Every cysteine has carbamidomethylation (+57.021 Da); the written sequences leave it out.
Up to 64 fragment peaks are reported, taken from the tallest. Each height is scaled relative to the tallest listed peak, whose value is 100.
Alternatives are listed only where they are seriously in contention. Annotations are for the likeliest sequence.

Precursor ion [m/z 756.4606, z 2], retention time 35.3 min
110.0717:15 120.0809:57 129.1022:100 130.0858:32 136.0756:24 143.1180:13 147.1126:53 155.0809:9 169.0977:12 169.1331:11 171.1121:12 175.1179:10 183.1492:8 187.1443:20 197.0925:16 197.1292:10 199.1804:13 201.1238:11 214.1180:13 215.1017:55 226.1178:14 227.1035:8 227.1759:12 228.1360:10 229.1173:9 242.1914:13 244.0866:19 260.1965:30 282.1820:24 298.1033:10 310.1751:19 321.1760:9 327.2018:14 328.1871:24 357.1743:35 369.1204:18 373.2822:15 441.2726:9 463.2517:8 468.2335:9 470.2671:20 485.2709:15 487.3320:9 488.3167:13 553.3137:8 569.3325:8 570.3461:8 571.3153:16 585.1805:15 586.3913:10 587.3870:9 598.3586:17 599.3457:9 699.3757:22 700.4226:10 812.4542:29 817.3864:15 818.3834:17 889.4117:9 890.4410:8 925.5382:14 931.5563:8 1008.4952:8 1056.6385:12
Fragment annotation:
  147.11 y1 +K
  260.20 y2 +L
  373.28 y3 +L
  488.32 y4 +D
  587.39 y5 +V
  1056.64 y9
  215.10 b2 +[Acetyl]-AT
  328.19 b3 +L
  571.32 b5 +KD
  699.38 b6 +Q
  812.45 b7 +L
  925.54 b8 +I
  129.10 y1-H2O
  130.09 y1-NH3
  570.35 y5-NH3
  197.09 b2-H2O
  310.18 b3-H2O
  441.27 int. LIVD
  485.27 int. LKDQ
Best hit: [Acetyl]-ATLKDQLIVDLLK
Est. probability: 90%
Formula: C69H122N16O21; Monoisotopic mass: 1510.8970 Da; Precursor error: +6.3 ppm; Cleavages seen: 11 of 12; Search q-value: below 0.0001; Species: Mus musculus; Order not shown by the fragments: A1-T2

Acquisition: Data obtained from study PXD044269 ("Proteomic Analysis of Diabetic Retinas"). Derived from Mus musculus. Sample details: strain: C57BL/6J; material: retina; extract: global proteome (no glycan enrichment). Protein cleavage by trypsin. Measured on LTQ Orbitrap Velos (HCD).